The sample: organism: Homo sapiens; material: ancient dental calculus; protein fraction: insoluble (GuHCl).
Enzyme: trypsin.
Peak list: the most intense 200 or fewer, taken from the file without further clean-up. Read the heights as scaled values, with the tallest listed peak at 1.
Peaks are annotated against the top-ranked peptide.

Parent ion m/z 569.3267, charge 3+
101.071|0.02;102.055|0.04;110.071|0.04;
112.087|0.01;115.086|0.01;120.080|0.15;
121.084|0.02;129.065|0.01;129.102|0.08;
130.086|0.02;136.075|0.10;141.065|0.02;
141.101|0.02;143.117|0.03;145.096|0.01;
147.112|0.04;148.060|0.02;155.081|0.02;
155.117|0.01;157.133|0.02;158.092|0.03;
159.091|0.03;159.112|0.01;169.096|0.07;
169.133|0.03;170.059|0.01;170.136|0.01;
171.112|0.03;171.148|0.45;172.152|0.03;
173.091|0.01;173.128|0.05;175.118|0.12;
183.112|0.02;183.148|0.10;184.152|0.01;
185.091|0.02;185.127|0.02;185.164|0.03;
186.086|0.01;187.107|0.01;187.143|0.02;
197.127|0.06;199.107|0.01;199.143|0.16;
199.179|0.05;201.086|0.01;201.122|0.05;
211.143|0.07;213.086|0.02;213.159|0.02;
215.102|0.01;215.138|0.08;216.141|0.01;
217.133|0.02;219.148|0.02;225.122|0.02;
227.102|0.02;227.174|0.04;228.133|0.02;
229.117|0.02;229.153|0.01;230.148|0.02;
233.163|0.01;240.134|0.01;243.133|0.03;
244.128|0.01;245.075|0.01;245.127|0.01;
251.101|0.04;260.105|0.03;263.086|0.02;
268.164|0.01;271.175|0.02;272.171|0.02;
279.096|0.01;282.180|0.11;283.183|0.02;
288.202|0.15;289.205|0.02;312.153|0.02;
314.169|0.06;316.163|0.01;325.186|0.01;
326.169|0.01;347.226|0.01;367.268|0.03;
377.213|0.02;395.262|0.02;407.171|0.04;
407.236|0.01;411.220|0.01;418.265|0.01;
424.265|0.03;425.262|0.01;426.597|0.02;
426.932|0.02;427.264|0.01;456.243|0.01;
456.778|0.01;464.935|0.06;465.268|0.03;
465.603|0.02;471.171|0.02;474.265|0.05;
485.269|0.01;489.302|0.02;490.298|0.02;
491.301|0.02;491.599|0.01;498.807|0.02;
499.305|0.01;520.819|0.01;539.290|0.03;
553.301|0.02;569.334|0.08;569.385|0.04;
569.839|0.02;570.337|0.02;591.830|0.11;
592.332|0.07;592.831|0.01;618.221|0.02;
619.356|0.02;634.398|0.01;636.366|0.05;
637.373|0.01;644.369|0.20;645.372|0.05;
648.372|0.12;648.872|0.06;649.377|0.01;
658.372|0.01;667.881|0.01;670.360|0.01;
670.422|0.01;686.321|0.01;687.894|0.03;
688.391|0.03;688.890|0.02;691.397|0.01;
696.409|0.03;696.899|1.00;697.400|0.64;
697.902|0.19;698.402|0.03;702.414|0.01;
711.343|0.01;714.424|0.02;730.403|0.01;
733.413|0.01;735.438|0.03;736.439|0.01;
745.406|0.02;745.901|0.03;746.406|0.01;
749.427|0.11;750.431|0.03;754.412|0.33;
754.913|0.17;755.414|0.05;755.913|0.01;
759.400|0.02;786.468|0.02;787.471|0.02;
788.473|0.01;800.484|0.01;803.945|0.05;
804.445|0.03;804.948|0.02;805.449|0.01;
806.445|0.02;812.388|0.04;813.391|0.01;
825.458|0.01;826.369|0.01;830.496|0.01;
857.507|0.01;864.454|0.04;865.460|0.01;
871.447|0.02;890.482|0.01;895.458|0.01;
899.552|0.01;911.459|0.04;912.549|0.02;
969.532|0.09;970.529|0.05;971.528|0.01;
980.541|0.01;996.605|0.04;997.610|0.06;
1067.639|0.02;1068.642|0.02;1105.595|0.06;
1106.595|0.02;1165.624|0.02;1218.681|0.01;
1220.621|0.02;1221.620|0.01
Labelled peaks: 175.118 is y1, 288.202 is y2, 474.265 is y4, 644.369 is y6, 759.400 is y7, 969.532 is y9, 485.269 is y9++, 591.830 is y11++, 648.372 is y12++, 696.899 is y13++, 464.935 is y13+++, 754.412 is y14++, 803.945 is y15++, 199.143 is b2, 314.169 is b3, 411.220 is b4, 158.092 is y1-NH3, 271.175 is y2-NH3, 1165.624 is y11-NH3, 687.894 is y13-H2O++, 688.391 is y13-NH3++, 745.406 is y14-H2O++, 745.901 is y14-NH3++, 171.148 is a2, 143.117 is LG-CO internal, 171.112 is LG internal, 183.148 is PL-CO internal, 185.091 is DP-CO internal, 187.107 is VD-CO internal, 201.122 is ID-CO internal, 211.143 is PL internal, 213.086 is DP internal, 215.102 is VD internal, 215.138 is EI-CO internal, 225.122 is EI-H2O internal, 228.133 is GLG internal, 229.117 is ID internal, 243.133 is EI internal, 268.164 is PLG internal, 312.153 is VDP internal, 326.169 is DPL internal, 424.265 is PLGR internal, 634.398 is PLGRPI internal, 102.055 is immonium E, 112.087 is immonium R-NH3, 172.152 is a2 iso1, 184.152 is PL-CO internal iso1, 216.141 is EI-CO internal iso1, 289.205 is y2 iso1, 465.268 is y13+++ iso1, 465.603 is y13+++ iso2, 592.332 is y11++ iso1, 592.831 is y11++ iso2, 645.372 is y6 iso1, 648.872 is y12++ iso1, 649.377 is y12++ iso2, 688.890 is y13-NH3++ iso1, 697.400 is y13++ iso1, 697.902 is y13++ iso2, 698.402 is y13++ iso3, 746.406 is y14-NH3++ iso1, 754.913 is y14++ iso1, 755.414 is y14++ iso2, 755.913 is y14++ iso3, 804.445 is y15++ iso1, 804.948 is y15++ iso2, 805.449 is y15++ iso3, 970.529 is y9 iso1, 971.528 is y9 iso2
Sequences that fit:
- VVDPLGRPIDGLGEIR (confidence 0.99)
Molecular formula: C75H128N22O23; Calculated monoisotopic mass: 1704.9523 Da; Backbone bonds with an ion: 11 of 15; Residues whose order the peaks leave open: G6-R7, P8-I9, G11-L12, G13-E14